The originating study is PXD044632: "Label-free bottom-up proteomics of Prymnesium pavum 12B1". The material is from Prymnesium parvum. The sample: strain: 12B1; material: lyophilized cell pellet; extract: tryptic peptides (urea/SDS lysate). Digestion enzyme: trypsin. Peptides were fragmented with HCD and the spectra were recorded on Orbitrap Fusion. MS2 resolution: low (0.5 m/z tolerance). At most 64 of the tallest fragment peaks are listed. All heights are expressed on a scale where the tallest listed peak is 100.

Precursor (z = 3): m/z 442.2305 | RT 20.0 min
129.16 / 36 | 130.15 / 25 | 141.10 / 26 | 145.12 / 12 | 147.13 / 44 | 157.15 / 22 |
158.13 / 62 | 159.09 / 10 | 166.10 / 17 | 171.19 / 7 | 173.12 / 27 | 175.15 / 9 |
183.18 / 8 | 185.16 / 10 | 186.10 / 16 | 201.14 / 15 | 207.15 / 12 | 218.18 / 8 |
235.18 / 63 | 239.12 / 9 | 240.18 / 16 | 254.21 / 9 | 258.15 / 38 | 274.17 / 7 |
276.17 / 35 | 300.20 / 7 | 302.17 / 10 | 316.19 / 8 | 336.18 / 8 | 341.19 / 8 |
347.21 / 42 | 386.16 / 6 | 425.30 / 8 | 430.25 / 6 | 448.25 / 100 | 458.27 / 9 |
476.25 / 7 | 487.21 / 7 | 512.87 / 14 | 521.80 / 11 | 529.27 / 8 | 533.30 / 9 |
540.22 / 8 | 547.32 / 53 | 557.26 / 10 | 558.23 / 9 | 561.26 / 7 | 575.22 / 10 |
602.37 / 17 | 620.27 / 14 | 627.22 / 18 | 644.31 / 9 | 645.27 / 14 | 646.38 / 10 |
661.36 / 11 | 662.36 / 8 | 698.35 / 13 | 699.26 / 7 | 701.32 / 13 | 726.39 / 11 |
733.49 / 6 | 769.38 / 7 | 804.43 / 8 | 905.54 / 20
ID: NAPHTASVVTAEK [99%]
Modifications: none; Calculated monoisotopic mass: 1323.6783 Da; Intensity explained: 45%; Backbone bonds with an ion: 10 of 12; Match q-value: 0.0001; Precursor neutral mass: 1323.670 Da; Order not fixed by the main ion series: N1-A2, S7-V8
Ion assignments: y1 at 147.13 | y2 at 276.17 | y3 at 347.21 | y4 at 448.25 | y5 at 547.32 | y5 2+ at 274.17 | y7 at 733.49 | y8 at 804.43 | y9 at 905.54 | y10 2+ at 521.80 | b2 at 186.10 | y1-H2O at 129.16 | y2-H2O at 258.15 | y5-H2O at 529.27 | b7-H2O at 661.36 | a2 at 158.13